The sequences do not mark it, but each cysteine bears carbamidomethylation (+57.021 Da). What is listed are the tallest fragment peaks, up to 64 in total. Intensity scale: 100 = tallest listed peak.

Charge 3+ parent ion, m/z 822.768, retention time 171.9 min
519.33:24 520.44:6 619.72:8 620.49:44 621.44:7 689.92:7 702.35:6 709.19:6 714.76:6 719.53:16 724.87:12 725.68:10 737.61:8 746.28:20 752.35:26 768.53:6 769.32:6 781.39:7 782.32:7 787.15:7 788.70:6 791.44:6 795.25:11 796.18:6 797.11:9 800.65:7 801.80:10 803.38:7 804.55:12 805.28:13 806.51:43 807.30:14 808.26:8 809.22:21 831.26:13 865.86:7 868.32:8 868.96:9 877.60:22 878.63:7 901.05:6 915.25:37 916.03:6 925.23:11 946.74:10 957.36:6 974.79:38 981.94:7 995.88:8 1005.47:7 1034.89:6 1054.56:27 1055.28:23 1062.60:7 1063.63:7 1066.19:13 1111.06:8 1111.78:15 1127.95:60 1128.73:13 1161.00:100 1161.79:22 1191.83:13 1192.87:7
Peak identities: y4 (519.33); y5 (620.49); y6 (719.53); y7 (806.51); y8 (877.60); y20^2+ (1127.95); b15^2+ (831.26); b18^2+ (974.79); b19^2+ (1054.56); b21^2+ (1161.00); b17-18^2+ (915.25); y16^2+ or b9 (946.74); y4 13C (520.44); y5 13C (621.44); y8 13C (878.63)
Ranked matches:
1. VLPPAPEELSLQEWASVTCLVK 90%
Chemical formula: C112H180N26O34S | Calculated monoisotopic mass: 2465.2876 Da | Cleavages seen: 8 of 21 | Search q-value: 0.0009 | Termini: one end was not made by the enzyme | Order taken from the database: V1-L2, P3-W14, L20-V21

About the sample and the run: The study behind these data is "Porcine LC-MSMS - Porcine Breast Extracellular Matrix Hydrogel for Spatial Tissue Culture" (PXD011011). The sample is from Sus scrofa domesticus. Breast fatty tissue homogenised, defatted, decellularised with Triton X-100 or CHAPSO plus lipase, lyophilised; ECM proteins extracted with NaCl and urea/thiourea gradient, pooled, dialysed; LC-MS/MS on LTQ Orbitrap Elite. Sample conditions: material: decellularized breast fatty tissue extracellular matrix. The digesting enzyme was trypsin. The mass spectrometer was LTQ Orbitrap Elite. Fragment tolerance: 0.5 m/z.